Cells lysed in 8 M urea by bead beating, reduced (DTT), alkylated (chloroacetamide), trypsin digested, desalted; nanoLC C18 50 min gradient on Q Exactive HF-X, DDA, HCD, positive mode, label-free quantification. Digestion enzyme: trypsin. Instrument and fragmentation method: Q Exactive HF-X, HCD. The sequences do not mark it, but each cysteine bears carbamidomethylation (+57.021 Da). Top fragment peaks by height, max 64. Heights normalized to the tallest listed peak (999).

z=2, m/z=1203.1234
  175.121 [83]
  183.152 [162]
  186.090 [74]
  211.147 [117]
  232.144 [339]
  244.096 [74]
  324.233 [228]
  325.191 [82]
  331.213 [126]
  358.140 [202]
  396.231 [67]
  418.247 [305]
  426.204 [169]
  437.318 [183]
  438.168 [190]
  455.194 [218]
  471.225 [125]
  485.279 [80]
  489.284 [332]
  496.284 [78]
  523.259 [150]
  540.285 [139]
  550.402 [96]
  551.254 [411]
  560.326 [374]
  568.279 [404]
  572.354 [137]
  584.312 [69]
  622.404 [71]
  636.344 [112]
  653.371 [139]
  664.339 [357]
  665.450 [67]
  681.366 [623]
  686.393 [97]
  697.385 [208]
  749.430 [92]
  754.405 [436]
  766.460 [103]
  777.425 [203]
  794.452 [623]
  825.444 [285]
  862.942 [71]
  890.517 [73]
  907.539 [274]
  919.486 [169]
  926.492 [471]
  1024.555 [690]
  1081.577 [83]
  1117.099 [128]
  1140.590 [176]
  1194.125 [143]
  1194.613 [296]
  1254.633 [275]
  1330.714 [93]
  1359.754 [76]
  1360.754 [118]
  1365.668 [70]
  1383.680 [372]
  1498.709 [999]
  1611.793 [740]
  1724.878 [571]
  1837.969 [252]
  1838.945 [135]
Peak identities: 175.121 = y1 | 183.152 = PI-28 internal | 186.090 = AN internal | 211.147 = PI internal | 232.144 = y2 | 244.096 = b3 | 324.233 = PIL internal | 325.191 = NPI internal | 331.213 = y3 | 358.140 = b4 | 396.231 = ANPI internal | 418.247 = y4 | 437.318 = PILL internal | 438.168 = b5-17 | 455.194 = b5 | 489.284 = y5 | 540.285 = a6 | 550.402 = PILLI internal | 551.254 = b6-17 | 560.326 = y6 | 568.279 = b6 | 653.371 = a7 | 664.339 = b7-17 | 681.366 = b7 | 697.385 = y7 | 754.405 = y8 | 766.460 = a8 | 777.425 = b8-17 | 794.452 = b8 | 825.444 = y9 | 862.942 = y17^2+ | 890.517 = b9-17 | 907.539 = b9 | 919.486 = y18^2+ | 926.492 = y10 | 1024.555 = y20^2+ | 1081.577 = y21^2+ | 1117.099 = y22^2+ | 1140.590 = y12 | 1194.125 = precursor-18^2+ | 1194.613 = precursor-17^2+ | 1254.633 = y13 | 1365.668 = y14-18 | 1383.680 = y14 | 1498.709 = y15 | 1611.793 = y16 | 1724.878 = y17 | 1837.969 = y18
Candidate: GDANPILLIDENDVTAGHAASVGR
Confidence: fairly high
Close rivals: none in contention
Error: +14.1 ppm
Share of listed intensity explained: 89%
Bond coverage: 21 of 23
Residues whose order the peaks leave open: G1-D2, D13-V14